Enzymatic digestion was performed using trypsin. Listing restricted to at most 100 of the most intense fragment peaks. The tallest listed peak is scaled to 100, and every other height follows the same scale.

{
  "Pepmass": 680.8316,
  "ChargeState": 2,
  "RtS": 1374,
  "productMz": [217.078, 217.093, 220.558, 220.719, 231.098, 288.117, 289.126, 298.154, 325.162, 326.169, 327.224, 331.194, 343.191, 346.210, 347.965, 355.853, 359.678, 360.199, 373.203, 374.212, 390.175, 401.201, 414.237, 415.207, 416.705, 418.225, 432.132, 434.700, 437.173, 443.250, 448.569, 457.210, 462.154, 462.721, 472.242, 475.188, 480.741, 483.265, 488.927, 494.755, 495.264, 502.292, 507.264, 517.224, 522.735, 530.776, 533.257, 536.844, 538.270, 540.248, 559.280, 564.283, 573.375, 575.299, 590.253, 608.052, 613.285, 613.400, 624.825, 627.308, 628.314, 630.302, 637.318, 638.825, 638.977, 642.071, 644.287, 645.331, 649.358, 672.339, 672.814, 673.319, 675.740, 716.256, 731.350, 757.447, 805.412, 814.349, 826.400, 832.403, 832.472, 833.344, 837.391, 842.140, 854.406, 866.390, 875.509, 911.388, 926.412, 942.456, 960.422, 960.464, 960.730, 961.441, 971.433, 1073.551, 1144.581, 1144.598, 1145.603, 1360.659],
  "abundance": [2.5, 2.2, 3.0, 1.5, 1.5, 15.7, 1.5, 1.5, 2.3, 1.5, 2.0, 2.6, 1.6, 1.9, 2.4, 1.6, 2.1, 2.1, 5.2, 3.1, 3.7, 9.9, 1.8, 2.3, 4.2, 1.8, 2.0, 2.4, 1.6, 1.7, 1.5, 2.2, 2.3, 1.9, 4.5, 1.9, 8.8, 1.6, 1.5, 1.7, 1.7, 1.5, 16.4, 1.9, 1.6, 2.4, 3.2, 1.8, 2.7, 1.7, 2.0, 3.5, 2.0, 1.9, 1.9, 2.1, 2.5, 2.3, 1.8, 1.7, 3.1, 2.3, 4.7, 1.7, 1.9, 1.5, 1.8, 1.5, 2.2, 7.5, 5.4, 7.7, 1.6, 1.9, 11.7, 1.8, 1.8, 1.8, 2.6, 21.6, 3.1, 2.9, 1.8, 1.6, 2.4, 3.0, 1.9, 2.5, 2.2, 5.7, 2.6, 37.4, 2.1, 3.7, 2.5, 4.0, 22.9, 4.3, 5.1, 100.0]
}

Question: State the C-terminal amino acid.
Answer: That is arginine (R).

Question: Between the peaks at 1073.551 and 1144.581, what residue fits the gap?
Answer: The gap is 71.030, which matches alanine (A), residue mass 71.037.

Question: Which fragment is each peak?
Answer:
b2 217.08
b3 288.12
y3 360.20
a4 373.20
b4 401.20
y7^2 416.71
y8^2 480.74
y4 507.26
y10-17^2 564.28
b6-17 613.29
y5-17 627.31
y11-18^2 628.31
b6 630.30
y11^2 637.32
y6 731.35
a8 826.40
y7 832.40
b8 854.41
y8-18 942.46
y8 960.46
y9 1073.55
y10 1144.58
precursor 1360.66

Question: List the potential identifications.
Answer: SEAIQTSHFQGR
Certainty: firm

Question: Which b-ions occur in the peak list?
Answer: b2, b3, b4, b6 and b8.

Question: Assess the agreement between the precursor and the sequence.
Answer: The computed m/z is 680.8338; the error is therefore -3.3 ppm.

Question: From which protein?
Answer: Focadhesin (FOCAD, Q5VW36), residues 1295 to 1306.